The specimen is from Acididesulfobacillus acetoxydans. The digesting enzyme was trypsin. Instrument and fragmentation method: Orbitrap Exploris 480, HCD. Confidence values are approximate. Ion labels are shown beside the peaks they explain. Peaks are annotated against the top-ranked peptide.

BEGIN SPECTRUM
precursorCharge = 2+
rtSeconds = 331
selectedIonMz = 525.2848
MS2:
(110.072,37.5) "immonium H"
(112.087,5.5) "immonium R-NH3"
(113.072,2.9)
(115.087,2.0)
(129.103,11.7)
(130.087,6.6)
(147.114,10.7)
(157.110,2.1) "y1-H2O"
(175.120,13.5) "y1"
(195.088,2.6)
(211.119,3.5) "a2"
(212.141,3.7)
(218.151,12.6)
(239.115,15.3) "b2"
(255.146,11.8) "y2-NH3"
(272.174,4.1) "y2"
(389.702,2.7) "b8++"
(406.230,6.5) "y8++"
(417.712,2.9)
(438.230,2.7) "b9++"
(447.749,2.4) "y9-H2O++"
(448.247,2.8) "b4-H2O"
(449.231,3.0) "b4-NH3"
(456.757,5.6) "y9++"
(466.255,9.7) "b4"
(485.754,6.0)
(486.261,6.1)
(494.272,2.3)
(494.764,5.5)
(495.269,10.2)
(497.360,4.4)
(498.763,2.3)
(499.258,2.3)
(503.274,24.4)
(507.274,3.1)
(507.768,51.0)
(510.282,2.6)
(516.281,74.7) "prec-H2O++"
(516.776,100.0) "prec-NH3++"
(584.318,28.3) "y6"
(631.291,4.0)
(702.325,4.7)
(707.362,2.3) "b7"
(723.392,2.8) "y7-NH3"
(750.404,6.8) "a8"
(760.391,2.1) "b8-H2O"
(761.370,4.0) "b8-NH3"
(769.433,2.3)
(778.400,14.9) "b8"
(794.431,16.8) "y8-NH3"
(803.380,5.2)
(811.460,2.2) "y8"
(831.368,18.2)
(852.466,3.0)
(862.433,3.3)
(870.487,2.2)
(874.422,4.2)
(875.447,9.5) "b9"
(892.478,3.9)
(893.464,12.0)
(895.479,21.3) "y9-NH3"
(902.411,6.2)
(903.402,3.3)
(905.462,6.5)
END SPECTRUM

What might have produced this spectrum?
HTARPSGAPR
How sure: 0.99
Alternatives: n/a

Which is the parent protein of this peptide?
Carbon monoxide dehydrogenase (DEACI_1305, A0A8S0WZ83), residues 9 to 18.

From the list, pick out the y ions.
y1, y2, y6, y8 and y9.

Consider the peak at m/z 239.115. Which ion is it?
Ion b2 is the peak at m/z 239.115: the first 2 residues (HT), charge 1+.